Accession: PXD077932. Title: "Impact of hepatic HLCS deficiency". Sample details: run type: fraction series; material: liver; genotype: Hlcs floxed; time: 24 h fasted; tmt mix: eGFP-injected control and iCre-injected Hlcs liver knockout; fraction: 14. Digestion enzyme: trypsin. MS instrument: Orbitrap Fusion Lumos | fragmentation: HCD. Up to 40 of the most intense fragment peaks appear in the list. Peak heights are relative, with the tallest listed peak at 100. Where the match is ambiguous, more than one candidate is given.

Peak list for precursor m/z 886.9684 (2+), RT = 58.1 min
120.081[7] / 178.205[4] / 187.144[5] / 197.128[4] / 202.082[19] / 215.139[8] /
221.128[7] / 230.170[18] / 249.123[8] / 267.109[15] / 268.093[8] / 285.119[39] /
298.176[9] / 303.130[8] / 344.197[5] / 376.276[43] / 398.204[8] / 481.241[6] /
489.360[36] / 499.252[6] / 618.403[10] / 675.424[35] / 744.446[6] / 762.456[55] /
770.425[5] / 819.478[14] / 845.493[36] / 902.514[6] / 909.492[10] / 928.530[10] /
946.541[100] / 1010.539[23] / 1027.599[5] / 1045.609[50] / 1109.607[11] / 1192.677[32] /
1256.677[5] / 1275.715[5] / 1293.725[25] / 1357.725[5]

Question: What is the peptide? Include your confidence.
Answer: NSTLTFVTM[Oxidation]SGELK[TMT6plex] (confident)

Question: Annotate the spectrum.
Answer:
mz,ion
120.08,F immonium
187.14,TL-28 internal
197.13,TL-18 internal
202.08,b2
215.14,TL internal
221.13,TF-28 internal
230.17,cleaved tag
249.12,TF internal
285.12,b3-18
303.13,b3
376.28,y1
398.20,b4-18
489.36,y2
499.25,b5-18
618.40,y3
675.42,y4
744.45,y5-18
762.46,y5
845.49,y6-64
909.49,y6
946.54,y7-64
1010.54,y7
1045.61,y8-64
1109.61,y8
1192.68,y9-64
1256.68,y9
1293.73,y10-64
1357.73,y10

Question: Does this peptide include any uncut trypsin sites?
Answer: No missed cleavages.

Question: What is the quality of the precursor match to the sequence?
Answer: The theoretical m/z is 886.9687, which gives an error of -0.4 ppm.

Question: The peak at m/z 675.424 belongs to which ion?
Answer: m/z 675.424 is identified as y4, representing the last 4 residues (GELK), charge 1+.